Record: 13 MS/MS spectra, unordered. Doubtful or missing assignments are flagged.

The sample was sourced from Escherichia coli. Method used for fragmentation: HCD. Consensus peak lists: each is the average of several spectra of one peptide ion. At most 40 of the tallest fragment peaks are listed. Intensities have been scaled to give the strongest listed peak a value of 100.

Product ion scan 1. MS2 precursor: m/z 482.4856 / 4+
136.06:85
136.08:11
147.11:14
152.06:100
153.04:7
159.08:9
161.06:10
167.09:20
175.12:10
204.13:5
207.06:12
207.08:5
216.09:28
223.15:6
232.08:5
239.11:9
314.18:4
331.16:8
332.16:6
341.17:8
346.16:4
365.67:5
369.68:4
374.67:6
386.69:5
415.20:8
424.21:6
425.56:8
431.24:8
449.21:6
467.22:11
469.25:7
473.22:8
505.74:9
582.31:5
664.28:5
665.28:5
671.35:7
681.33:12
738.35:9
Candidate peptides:
- HTVEHSVYVHPDHQGKG (confidence 90%)
Mods: none | Organism: Escherichia coli
Peaks accounted for: 136.08 imm. Y, 204.13 y2+, 239.11 b2+, 346.16 b6++, 369.68 y7++, 386.69 b7-H2O++, 449.21 b4-H2O+, 467.22 b4+, 738.35 y7+

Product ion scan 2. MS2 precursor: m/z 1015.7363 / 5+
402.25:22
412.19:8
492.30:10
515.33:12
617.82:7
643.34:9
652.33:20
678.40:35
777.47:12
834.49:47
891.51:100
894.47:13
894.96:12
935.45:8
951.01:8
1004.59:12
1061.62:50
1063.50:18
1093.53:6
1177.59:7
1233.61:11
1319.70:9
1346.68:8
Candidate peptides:
- HLQIC(cam)PDAQLGLAEQLLLGVVDTAMMAQNALIAAESLGLGGVYIGGLRN (confidence 60%)
Peaks accounted for: 402.25 y3+, 412.19 internal PDAQ, 492.30 b4+, 652.33 b5+, 891.51 y8+, 894.47 b16++, 894.96 b16++ 13C, 935.45 b8+, 951.01 b17++, 1063.50 b9+, 1233.61 b11+, 1346.68 b12+

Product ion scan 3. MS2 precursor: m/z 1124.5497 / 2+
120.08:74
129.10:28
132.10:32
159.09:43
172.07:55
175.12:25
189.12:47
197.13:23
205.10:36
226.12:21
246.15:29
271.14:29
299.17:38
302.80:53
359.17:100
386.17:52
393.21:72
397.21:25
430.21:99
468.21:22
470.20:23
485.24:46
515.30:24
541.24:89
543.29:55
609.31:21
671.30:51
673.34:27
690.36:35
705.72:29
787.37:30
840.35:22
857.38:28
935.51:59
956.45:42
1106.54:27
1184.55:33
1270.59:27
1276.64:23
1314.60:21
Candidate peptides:
- GNVDVGEWVEVEPFNALFGGL (confidence 99%)
Mods: none
Peaks accounted for: 120.08 imm. F, 132.10 y1+, 159.09 imm. W, 172.07 b2+, 189.12 y2+, 205.10 internal FG, 246.15 y3+, 271.14 b3+, 299.17 internal NAL, 359.17 internal PFN, 386.17 b4+, 393.21 y4+, 430.21 internal PFNA, 468.21 b5-NH3+, 485.24 b5+, 543.29 internal PFNAL, 671.30 b7+, 690.36 internal PFNALF, 840.35 b8-NH3+, 857.38 b8+, 935.51 y9+, 956.45 b9+, 1184.55 b11+

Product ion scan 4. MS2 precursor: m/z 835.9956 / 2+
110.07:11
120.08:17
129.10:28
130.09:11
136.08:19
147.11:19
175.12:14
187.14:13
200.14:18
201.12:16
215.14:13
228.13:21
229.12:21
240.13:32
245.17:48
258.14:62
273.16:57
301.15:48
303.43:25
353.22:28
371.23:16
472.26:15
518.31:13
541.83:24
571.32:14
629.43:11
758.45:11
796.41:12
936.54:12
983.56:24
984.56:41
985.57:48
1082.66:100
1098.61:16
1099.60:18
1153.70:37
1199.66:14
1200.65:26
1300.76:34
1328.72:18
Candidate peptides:
- GVTIFAPQLDKLLQK (confidence 99%)
Mods: none
Peaks accounted for: 120.08 imm. F, 129.10 a2+, 130.09 y1-NH3+, 147.11 y1+, 187.14 internal TI-CO, 201.12 internal VT, 215.14 internal TI, 229.12 internal LD, 240.13 b3-H2O+, 258.14 b3+, 353.22 b4-H2O+, 371.23 b4+, 541.83 y9++, 571.32 b6-H2O+, 629.43 y5+, 1082.66 y9+, 1153.70 y10+, 1300.76 y11+

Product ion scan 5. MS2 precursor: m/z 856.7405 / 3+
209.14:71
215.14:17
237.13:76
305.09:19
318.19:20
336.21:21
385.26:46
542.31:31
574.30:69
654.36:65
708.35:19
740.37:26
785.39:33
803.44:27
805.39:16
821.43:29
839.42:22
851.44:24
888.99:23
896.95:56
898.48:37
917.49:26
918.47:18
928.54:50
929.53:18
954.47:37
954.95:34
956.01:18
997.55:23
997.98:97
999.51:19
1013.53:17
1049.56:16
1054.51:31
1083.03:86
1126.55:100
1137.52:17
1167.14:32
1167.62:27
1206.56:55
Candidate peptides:
- GVC(cam)SGLSDALERFEEDEMVGIVR (confidence 90%)
Mods: carbamidomethylation on C3 | Organism: Escherichia coli
Peaks accounted for: 305.09 internal C(cam)SG, 740.37 y12++, 803.44 y7+, 896.95 y15++, 918.47 y8+, 954.47 y16++, 997.98 y17++, 1054.51 y18++, 1083.03 y19++, 1126.55 y20++, 1206.56 y21++

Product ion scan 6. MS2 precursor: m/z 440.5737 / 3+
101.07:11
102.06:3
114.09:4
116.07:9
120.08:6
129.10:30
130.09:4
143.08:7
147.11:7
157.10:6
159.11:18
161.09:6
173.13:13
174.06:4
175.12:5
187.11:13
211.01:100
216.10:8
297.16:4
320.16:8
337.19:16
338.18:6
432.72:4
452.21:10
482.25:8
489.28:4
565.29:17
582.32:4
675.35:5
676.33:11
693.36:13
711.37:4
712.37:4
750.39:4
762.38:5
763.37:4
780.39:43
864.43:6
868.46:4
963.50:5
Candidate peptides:
- GVTVVNNFDAKR (confidence 99%)
Mods: none | Organism: Escherichia coli
Peaks accounted for: 120.08 imm. F, 129.10 a2+, 157.10 b2+, 175.12 y1+, 432.72 y7++, 482.25 y8++, 489.28 y4+, 750.39 y6+, 864.43 y7+, 963.50 y8+

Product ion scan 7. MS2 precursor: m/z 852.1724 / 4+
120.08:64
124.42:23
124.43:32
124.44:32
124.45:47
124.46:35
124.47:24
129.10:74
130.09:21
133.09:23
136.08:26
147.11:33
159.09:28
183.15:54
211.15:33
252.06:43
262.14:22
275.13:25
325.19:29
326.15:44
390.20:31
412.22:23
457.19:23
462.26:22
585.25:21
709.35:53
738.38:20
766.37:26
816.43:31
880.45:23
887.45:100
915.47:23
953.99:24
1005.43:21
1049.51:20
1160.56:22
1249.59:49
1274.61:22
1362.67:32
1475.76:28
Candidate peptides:
- GNKWNTTLPGGNMQFQGVIIAETC(cam)RIEAGDK (confidence 90%)
Mods: carbamidomethylation on C24 | Organism: Escherichia coli
Peaks accounted for: 120.08 imm. F, 129.10 y1-H2O+, 130.09 y1-NH3+, 147.11 y1+, 159.09 imm. W, 262.14 y2+, 325.19 internal LPGG, 326.15 internal PGGN, 390.20 y4+, 457.19 internal PGGNM, 585.25 internal PGGNMQ, 738.38 y13++, 816.43 y15++, 880.45 y16++, 915.47 b8+, 953.99 y17++, 1049.51 y9+, 1249.59 y11+, 1362.67 y12+, 1475.76 y13+

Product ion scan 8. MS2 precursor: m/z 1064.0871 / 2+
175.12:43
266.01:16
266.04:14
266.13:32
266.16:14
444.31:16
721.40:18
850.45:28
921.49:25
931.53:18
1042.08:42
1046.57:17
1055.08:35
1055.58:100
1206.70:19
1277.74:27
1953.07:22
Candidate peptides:
- HQKVVEEAPAPGITPELRR (confidence 90%)
Mods: none | Organism: Escherichia coli
Peaks accounted for: 175.12 y1+, 266.13 b2+, 444.31 y3+, 721.40 b6+, 850.45 b7+, 921.49 b8+, 931.53 y17++, 1055.58 parent-NH3++, 1206.70 y11+, 1277.74 y12+, 1953.07 b18+

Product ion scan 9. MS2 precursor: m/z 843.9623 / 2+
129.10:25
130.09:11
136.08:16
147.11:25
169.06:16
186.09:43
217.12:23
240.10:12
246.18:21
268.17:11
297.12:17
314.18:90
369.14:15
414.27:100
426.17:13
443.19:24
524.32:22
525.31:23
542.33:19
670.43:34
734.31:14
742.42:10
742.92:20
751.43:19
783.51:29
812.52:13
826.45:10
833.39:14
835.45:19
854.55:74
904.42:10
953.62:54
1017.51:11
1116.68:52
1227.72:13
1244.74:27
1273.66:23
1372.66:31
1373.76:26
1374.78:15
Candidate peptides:
- GQQEQYVALKQPAVK (confidence 99%)
Mods: none | Organism: Escherichia coli
Peaks accounted for: 129.10 y1-H2O+, 130.09 y1-NH3+, 136.08 imm. Y, 147.11 y1+, 169.06 b2-NH3+, 186.09 b2+, 246.18 y2+, 268.17 internal PAV, 297.12 b3-NH3+, 414.27 y4+, 426.17 b4-NH3+, 443.19 b4+, 525.31 y5-NH3+, 542.33 y5+, 670.43 y6+, 734.31 b6+, 742.42 y13-H2O++, 742.92 y13-NH3++, 751.43 y13++, 783.51 y7+, 833.39 b7+, 835.45 parent-NH3++, 854.55 y8+, 904.42 b8+, 953.62 y9+, 1017.51 b9+, 1116.68 y10+, 1227.72 y11-NH3+, 1244.74 y11+, 1273.66 b11+

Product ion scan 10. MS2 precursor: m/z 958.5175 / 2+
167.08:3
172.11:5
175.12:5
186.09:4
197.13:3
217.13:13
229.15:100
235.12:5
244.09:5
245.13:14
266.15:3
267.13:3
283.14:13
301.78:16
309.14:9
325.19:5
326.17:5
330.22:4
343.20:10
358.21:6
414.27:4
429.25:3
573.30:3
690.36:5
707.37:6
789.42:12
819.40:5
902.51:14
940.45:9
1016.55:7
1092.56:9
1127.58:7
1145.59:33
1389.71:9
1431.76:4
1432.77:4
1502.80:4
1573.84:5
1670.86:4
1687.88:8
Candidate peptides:
- HPVVEQVLNEPFIANPL (confidence 99%)
Mods: none | Organism: Escherichia coli
Peaks accounted for: 186.09 internal AN, 197.13 internal PV, 217.13 internal PF-CO, 229.15 y2+, 235.12 b2+, 244.09 internal NE, 245.13 internal PF, 283.14 internal ANP, 325.19 y3-H2O+, 326.17 y3-NH3+, 343.20 y3+, 358.21 internal PFI, 429.25 internal PFIA, 573.30 b10++, 690.36 b6+, 789.42 b7+, 902.51 b8+, 1016.55 b9+, 1145.59 b10+, 1389.71 b12+, 1502.80 b13+, 1573.84 b14+, 1670.86 b15-NH3+, 1687.88 b15+

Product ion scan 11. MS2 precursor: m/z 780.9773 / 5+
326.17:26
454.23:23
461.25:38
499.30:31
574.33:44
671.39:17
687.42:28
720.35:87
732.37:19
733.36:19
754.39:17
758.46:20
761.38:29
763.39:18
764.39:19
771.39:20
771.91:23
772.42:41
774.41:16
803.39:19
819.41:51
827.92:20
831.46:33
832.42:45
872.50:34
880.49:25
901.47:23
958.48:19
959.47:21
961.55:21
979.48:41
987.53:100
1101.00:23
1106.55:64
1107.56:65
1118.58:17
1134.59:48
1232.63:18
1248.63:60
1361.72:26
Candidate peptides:
- HKGTLGVDYKPGNWTFNLNSDFQSSQFADNANTVK (confidence 60%)
Peaks accounted for: 761.38 y7+, 819.41 b15-NH3++, 827.92 b15++, 832.42 y8+, 901.47 b16++, 958.48 b17++, 979.48 y9+, 1106.55 b20-H2O++, 1107.56 y10+

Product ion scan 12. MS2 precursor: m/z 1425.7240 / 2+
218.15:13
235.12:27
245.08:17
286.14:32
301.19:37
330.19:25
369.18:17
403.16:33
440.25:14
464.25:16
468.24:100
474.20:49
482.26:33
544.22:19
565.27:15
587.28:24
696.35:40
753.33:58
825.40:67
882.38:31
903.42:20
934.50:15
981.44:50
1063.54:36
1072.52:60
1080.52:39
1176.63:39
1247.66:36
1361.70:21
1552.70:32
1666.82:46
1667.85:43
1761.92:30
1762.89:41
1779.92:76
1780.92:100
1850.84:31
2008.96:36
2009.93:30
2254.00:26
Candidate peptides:
- HPLAVSSLEELANGTFLPAIGEIDELD (confidence 90%)
Mods: none | Organism: Escherichia coli
Peaks accounted for: 235.12 b2+, 330.19 b3-H2O+, 468.24 internal PAIGE, 825.40 b16-NH3++, 903.42 y8+, 934.50 b9+, 1063.54 b10+, 1176.63 b11+, 1247.66 b12+, 1361.70 b13+, 1666.82 b16+, 1667.85 b16+ 13C, 1761.92 b17-H2O+, 1762.89 b17-NH3+, 1779.92 b17+, 1780.92 b17+ 13C

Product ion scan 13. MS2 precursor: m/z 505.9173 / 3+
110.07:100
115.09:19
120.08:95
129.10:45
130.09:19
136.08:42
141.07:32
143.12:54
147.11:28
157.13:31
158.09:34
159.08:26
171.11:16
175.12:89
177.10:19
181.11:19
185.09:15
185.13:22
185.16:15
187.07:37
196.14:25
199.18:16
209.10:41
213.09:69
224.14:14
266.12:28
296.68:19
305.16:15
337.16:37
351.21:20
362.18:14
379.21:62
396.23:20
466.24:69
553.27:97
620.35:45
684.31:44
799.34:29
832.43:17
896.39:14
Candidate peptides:
- GIAHQLPDMSSGFR (confidence 99%)
Mods: none | Organism: Escherichia coli
Peaks accounted for: 110.07 imm. H, 120.08 imm. F, 143.12 a2+, 157.13 internal IA-CO, 158.09 y1-NH3+, 171.11 b2+, 175.12 y1+, 181.11 internal AH-CO, 185.09 internal PD-CO, 185.13 internal IA, 209.10 internal AH, 213.09 internal PD, 224.14 b3-H2O+, 266.12 internal HQ, 305.16 y2-NH3+, 337.16 internal AHQ, 351.21 a4+, 362.18 y3-NH3+, 379.21 b4+, 466.24 y4+, 553.27 y5+, 620.35 b6+, 684.31 y6+, 799.34 y7+, 832.43 b8+, 896.39 y8+